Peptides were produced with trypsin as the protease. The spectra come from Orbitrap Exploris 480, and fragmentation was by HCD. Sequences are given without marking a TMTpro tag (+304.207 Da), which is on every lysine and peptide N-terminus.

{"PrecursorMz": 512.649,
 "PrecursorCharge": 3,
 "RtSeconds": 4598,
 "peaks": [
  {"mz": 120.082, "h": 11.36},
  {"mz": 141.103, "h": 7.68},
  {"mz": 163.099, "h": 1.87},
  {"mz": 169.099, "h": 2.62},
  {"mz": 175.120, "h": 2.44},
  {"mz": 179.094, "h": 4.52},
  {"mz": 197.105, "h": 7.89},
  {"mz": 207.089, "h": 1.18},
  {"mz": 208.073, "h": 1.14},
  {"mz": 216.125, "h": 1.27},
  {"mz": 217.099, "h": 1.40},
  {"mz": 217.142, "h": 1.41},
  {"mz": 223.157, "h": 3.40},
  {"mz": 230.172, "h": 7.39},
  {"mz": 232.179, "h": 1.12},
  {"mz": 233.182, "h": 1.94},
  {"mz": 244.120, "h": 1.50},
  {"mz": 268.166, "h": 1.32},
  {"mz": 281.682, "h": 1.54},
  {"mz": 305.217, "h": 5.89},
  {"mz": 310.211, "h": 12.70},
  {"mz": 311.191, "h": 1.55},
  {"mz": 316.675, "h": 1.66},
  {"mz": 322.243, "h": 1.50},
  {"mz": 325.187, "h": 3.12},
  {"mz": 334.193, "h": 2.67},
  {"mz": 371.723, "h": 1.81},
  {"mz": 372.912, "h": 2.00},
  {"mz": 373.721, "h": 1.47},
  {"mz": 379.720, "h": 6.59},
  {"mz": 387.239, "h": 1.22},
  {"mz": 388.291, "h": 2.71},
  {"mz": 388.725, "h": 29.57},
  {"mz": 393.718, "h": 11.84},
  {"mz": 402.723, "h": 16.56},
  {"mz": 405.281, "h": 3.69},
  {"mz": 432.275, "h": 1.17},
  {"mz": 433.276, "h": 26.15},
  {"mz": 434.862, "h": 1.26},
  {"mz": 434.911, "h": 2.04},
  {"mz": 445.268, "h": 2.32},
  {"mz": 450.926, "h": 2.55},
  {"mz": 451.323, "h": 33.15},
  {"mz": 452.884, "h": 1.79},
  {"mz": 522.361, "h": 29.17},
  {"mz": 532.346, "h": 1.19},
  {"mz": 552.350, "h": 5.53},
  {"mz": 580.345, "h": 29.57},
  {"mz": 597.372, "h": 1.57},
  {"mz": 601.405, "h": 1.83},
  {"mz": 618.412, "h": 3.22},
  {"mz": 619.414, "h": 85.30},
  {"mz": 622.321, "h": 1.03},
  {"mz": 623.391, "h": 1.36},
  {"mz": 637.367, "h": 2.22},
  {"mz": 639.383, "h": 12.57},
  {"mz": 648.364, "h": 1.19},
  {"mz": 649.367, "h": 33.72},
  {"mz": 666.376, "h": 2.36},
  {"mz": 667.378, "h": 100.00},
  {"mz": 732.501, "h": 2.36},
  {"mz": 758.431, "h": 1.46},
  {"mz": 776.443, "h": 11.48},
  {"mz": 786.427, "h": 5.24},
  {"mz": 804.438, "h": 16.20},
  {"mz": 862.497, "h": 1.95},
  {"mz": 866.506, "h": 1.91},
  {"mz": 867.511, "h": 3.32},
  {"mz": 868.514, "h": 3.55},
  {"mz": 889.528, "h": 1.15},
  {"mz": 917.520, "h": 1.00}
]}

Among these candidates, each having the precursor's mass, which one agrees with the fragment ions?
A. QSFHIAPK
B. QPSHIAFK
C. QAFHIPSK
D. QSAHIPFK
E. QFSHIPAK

E, peptide QFSHIPAK. Matches among the b and y ions: 9 for A, 3 for B, 2 for C, 2 for D and 11 for E.

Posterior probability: 0.99
Marked peaks: {"667.38": "b3", "619.41": "y3", "649.37": "b3-18", "451.32": "y1", "580.35": "b2", "522.36": "y2", "433.28": "b1", "402.72": "b4(2+)", "804.44": "b4", "310.21": "y3(2+)", "639.38": "a3", "393.72": "b4-18(2+)", "776.44": "a4", "120.08": "immonium F", "141.10": "PA-28 internal", "305.22": "whole tag", "552.35": "a2", "786.43": "b4-18", "405.28": "a1", "169.10": "PA internal", "732.50": "y4", "601.41": "y3-18", "889.53": "a5", "917.52": "b5"}